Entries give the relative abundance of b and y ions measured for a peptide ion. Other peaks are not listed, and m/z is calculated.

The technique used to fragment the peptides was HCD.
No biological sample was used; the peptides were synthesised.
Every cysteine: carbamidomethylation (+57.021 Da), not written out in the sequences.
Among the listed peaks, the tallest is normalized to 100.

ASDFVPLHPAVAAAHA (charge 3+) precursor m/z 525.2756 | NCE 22
[159.08, 13] (b2),[227.11, 2] (y2),[274.10, 9] (b3),[298.15, 1] (y3),[354.20, 2] (y8 2+),[369.19, 1] (y4)
[421.17, 8] (b4),[422.72, 5] (y9 2+),[440.23, 1] (y5),[479.27, 1] (y10 2+),[520.24, 10] (b5),[527.79, 100] (y11 2+)
[539.29, 1] (y6),[577.33, 32] (y12 2+),[610.33, 1] (y7),[650.86, 19] (y13 2+),[707.38, 7] (y8),[708.38, 38] (y14 2+)
[730.38, 1] (b7),[742.89, 2] (b15 2+),[751.89, 6] (y15 2+),[844.44, 1] (y9),[867.44, 1] (b8),[957.53, 1] (y10)
[1054.58, 2] (y11)

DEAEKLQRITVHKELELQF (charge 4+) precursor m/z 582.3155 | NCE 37
[166.09, 100] (y1),[245.08, 46] (b2),[294.14, 3] (y2),[316.11, 13] (b3),[445.16, 4] (b4),[485.75, 4] (b8 2+)
[516.95, 6] (b13 3+),[547.64, 2] (y13 3+),[559.97, 10] (b14 3+),[571.81, 2] (y9 2+),[592.82, 3] (b10 2+),[597.66, 17] (b15 3+)
[640.68, 21] (b16 3+),[642.35, 5] (b11 2+),[678.37, 15] (b17 3+),[686.34, 2] (b6),[710.88, 15] (b12 2+),[774.93, 10] (b13 2+)
[839.45, 11] (b14 2+),[895.99, 7] (b15 2+),[960.51, 5] (b16 2+),[1017.05, 2] (b17 2+),[1283.70, 2] (b11)

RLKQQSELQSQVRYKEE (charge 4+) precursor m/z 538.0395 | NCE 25
[148.06, 100] (y1),[203.10, 9] (y3 2+),[263.68, 6] (b4 2+),[270.19, 14] (b2),[277.10, 8] (y2),[327.71, 12] (b5 2+)
[371.22, 15] (b6 2+),[398.29, 24] (b3),[427.23, 7] (y10 3+),[435.74, 23] (b7 2+),[476.25, 4] (y7 2+),[492.29, 20] (b8 2+)
[499.25, 4] (y12 3+),[519.76, 28] (y8 2+),[526.35, 11] (b4),[527.97, 12] (b13 3+),[556.31, 23] (b9 2+),[582.32, 10] (b14 3+)
[583.79, 28] (y9 2+),[584.62, 5] (y14 3+),[599.83, 9] (b10 2+),[625.02, 51] (b15 3+),[640.34, 49] (y10 2+),[663.86, 5] (b11 2+)
[668.03, 47] (b16 3+),[704.86, 39] (y11 2+),[748.37, 51] (y12 2+),[812.40, 9] (y13 2+),[1038.52, 3] (y8)

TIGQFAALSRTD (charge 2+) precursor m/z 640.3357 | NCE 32
[134.04, 2] (y1),[215.14, 39] (b2),[235.09, 2] (y2),[272.16, 6] (b3),[391.19, 7] (y3),[400.22, 7] (b4)
[440.73, 1] (y8 2+),[478.23, 24] (y4),[547.29, 4] (b5),[573.82, 3] (b11 2+),[591.31, 26] (y5),[662.35, 44] (y6)
[689.36, 1] (b7),[733.38, 61] (y7),[880.45, 66] (y8),[1008.51, 8] (y9),[1045.58, 2] (b10),[1065.53, 100] (y10)
[1178.62, 1] (y11)

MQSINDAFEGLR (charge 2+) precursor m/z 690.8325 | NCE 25
[175.12, 6] (y1),[260.11, 40] (b2),[288.20, 1] (y2),[345.22, 8] (y3),[347.14, 14] (b3),[460.22, 4] (b4)
[474.27, 7] (y4),[517.77, 2] (y9 2+),[574.27, 1] (b5),[621.34, 12] (y5),[625.31, 10] (y11 2+),[692.37, 15] (y6)
[807.40, 13] (y7),[921.44, 47] (y8),[1034.53, 18] (y9),[1121.56, 100] (y10),[1249.62, 2] (y11)

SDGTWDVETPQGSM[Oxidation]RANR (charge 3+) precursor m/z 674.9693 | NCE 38
[175.12, 52] (y1),[203.07, 100] (b2),[260.09, 54] (b3),[289.16, 4] (y2),[360.20, 19] (y3),[361.14, 30] (b4)
[468.23, 5] (y8 2+),[516.75, 44] (y9 2+),[567.28, 61] (y10 2+),[631.80, 59] (y11 2+),[681.33, 75] (y12 2+),[738.85, 73] (y13 2+)
[831.89, 35] (y14 2+)

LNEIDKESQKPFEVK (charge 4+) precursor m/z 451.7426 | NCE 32
[147.11, 66] (y1),[228.13, 25] (b2),[246.18, 56] (y2),[310.18, 24] (y5 2+),[357.18, 12] (b3),[374.22, 8] (y6 2+)
[375.22, 8] (y3),[445.57, 12] (y11 3+),[481.77, 10] (y8 2+),[483.26, 9] (y12 3+),[522.29, 16] (y4),[546.29, 14] (y9 2+)
[553.29, 11] (b14 3+),[564.29, 20] (y14 3+),[610.34, 18] (y10 2+),[619.34, 100] (y5),[667.85, 36] (y11 2+),[715.37, 13] (b12 2+)
[724.39, 39] (y12 2+),[747.44, 18] (y6),[788.91, 9] (y13 2+),[829.43, 8] (b14 2+),[962.53, 8] (y8),[1091.57, 10] (y9)

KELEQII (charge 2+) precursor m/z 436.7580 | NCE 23
[132.10, 99] (y1),[245.19, 23] (y2),[250.64, 1] (b4 2+),[258.14, 2] (b2),[314.67, 30] (b5 2+),[371.23, 6] (b3)
[373.24, 2] (y3),[500.27, 11] (b4),[502.29, 1] (y4),[615.37, 1] (y5),[628.33, 100] (b5),[741.41, 98] (b6)

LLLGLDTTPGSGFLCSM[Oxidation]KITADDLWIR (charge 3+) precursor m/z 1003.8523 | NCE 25
[175.12, 34] (y1),[227.18, 53] (b2),[288.20, 8] (y2),[340.26, 10] (b3),[397.28, 35] (b4),[510.36, 17] (b5)
[587.37, 10] (y4),[625.39, 8] (b6),[726.44, 10] (b7),[827.49, 14] (b8),[869.44, 12] (y14 2+),[971.48, 8] (y16 2+)
[989.51, 34] (y8),[1092.03, 100] (y19 2+),[1102.59, 36] (y9),[1142.56, 22] (y20 2+),[1193.08, 17] (y21 2+),[1250.60, 36] (y22 2+)
[1268.64, 12] (b24 2+),[1272.68, 11] (b13),[1335.65, 22] (y24 2+),[1392.19, 34] (y25 2+)

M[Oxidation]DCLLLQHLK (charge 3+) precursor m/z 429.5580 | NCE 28
[147.11, 18] (y1),[199.13, 5] (y3 2+),[260.20, 20] (y2),[263.07, 16] (b2),[263.16, 6] (y4 2+),[319.70, 53] (y5 2+)
[376.24, 31] (y6 2+),[397.26, 47] (y3),[423.10, 42] (b3),[432.79, 19] (y7 2+),[512.80, 18] (y8 2+),[514.24, 2] (b8 2+)
[525.31, 65] (y4),[536.18, 38] (b4),[570.32, 17] (y9 2+),[638.40, 100] (y5),[649.27, 15] (b5),[751.48, 27] (y6)
[762.35, 1] (b6),[864.57, 6] (y7),[890.41, 1] (b7)